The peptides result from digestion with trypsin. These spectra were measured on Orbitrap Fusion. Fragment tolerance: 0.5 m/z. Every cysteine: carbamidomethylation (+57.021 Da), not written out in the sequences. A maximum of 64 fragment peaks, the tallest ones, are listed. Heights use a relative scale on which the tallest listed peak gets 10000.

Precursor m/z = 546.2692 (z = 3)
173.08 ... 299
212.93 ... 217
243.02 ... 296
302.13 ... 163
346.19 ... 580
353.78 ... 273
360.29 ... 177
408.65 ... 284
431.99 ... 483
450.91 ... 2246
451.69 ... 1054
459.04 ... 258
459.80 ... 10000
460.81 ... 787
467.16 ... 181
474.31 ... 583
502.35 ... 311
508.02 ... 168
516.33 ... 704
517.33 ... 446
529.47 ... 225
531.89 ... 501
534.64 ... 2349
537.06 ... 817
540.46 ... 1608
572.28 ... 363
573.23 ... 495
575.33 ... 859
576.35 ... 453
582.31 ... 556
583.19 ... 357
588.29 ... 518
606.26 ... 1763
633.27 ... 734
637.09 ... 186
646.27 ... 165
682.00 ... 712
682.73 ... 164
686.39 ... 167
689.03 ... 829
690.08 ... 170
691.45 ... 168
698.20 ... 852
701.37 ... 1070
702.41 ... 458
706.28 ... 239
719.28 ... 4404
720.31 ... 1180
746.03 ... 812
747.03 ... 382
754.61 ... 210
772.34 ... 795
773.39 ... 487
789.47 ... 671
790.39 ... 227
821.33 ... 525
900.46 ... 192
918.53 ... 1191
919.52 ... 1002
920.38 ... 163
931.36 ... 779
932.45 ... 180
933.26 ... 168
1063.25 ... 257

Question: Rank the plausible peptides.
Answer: IESFELPDMTQAQK - very strong

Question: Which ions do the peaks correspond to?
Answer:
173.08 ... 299 ?
212.93 ... 217 ?
243.02 ... 296 b2
302.13 ... 163 ?
346.19 ... 580 y3
353.78 ... 273 y6(2+)
360.29 ... 177 ?
408.65 ... 284 b7(2+)
431.99 ... 483 ?
450.91 ... 2246 y8-18(2+)
451.69 ... 1054 ?
459.04 ... 258 ?
459.80 ... 10000 y8(2+)
460.81 ... 787 ?
467.16 ... 181 ?
474.31 ... 583 y4
502.35 ... 311 ?
508.02 ... 168 ?
516.33 ... 704 y9(2+)
517.33 ... 446 ?
529.47 ... 225 ?
531.89 ... 501 b9(2+)
534.64 ... 2349 ?
537.06 ... 817 ?
540.46 ... 1608 p-18(3+)
572.28 ... 363 ?
573.23 ... 495 ?
575.33 ... 859 y5
576.35 ... 453 ?
582.31 ... 556 b10(2+)
583.19 ... 357 ?
588.29 ... 518 b5-18
606.26 ... 1763 b5
633.27 ... 734 ?
637.09 ... 186 ?
646.27 ... 165 ?
682.00 ... 712 b12(2+)
682.73 ... 164 ?
686.39 ... 167 ?
689.03 ... 829 y12-18(2+)
690.08 ... 170 ?
691.45 ... 168 ?
698.20 ... 852 y12(2+)
701.37 ... 1070 b6-18
702.41 ... 458 b6-18 isotope
706.28 ... 239 y6
719.28 ... 4404 b6
720.31 ... 1180 b6 isotope
746.03 ... 812 b13(2+)
747.03 ... 382 ?
754.61 ... 210 ?
772.34 ... 795 ?
773.39 ... 487 ?
789.47 ... 671 ?
790.39 ... 227 ?
821.33 ... 525 y7
900.46 ... 192 ?
918.53 ... 1191 y8
919.52 ... 1002 ?
920.38 ... 163 ?
931.36 ... 779 b8
932.45 ... 180 b8 isotope
933.26 ... 168 ?
1063.25 ... 257 ?

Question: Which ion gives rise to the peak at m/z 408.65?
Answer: Assignment for m/z 408.65: b7(2+), i.e. the first 7 residues (IESFELP), charge 2+.

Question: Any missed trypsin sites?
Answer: No missed cleavages.